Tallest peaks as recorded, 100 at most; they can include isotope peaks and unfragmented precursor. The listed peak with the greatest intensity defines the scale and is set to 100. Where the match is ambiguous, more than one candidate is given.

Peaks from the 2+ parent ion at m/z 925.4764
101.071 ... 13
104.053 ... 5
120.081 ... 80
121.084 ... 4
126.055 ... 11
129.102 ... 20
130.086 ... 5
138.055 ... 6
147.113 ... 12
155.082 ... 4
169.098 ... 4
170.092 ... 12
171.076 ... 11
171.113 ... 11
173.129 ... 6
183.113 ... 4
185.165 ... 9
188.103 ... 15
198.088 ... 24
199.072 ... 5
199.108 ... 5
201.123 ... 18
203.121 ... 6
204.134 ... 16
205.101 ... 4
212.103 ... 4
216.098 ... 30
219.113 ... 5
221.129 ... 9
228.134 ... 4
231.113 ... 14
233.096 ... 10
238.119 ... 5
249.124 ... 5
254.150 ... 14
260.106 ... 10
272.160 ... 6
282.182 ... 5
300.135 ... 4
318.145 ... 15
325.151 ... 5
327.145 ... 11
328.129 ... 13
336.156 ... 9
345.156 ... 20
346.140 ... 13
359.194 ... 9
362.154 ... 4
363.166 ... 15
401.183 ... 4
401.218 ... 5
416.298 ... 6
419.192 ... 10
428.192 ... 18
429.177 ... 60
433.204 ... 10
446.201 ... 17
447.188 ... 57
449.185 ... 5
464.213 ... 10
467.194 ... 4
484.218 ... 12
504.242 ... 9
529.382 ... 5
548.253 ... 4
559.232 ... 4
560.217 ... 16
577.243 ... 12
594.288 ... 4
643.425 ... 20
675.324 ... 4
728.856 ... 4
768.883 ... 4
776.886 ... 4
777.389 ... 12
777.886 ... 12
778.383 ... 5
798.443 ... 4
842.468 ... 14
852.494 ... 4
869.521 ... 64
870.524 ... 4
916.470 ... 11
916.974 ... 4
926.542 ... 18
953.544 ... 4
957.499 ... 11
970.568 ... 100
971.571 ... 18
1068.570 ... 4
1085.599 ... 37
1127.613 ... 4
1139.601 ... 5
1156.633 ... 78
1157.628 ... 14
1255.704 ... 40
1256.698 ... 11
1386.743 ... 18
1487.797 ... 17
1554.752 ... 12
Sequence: QSFTMVADTPENLRLK
Confidence: 99%
Mass error: -1.2 ppm; Share of listed intensity explained: 66%; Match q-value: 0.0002; From protein: LIM and SH3 domain protein 1 (Lasp1, Q61792); Location: 60-75; Organism: Mus musculus; Measured neutral mass: 1848.938 Da; Order taken from the database: Q1-S2, P10-E11, R14-L15
Explained peaks:
101.071	a1
104.053	imm. M
120.081	imm. F
121.084	imm. F M+1
129.102	y1-H2O
130.086	y1-NH3
147.113	y1
171.113	internal VA
188.103	a2
198.088	b2-H2O
199.072	b2-NH3
199.108	internal TP
205.101	internal TM-CO
216.098	b2
221.129	internal FT-CO
228.134	internal NL
231.113	internal FT-H2O
233.096	internal TM
249.124	internal FT
318.145	internal SFT-H2O
336.156	internal SFT
345.156	b3-H2O
346.140	b3-NH3
363.166	b3
416.298	y3
446.201	b4-H2O
447.188	b4-NH3
464.213	b4
467.194	internal SFTM
529.382	y4
577.243	b5-H2O
643.425	y5
852.494	y7-NH3
869.521	y7
870.524	y7 M+1
916.470	precursor-H2O++
916.974	precursor-H2O++ M+1
953.544	y8-NH3
970.568	y8
971.571	y8 M+1
1068.570	y9-NH3
1085.599	y9
1139.601	y10-NH3
1156.633	y10
1157.628	y10 M+1
1255.704	y11
1256.698	y11 M+1
1386.743	y12
1487.797	y13

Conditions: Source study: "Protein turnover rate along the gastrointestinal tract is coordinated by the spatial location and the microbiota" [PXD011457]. Sampled organism(s): Mus musculus. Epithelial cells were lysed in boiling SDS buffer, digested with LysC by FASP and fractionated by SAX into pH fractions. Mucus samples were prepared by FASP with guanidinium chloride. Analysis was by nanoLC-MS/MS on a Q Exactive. Sample details: fraction: SAX fraction pH 11. Fragmented by HCD.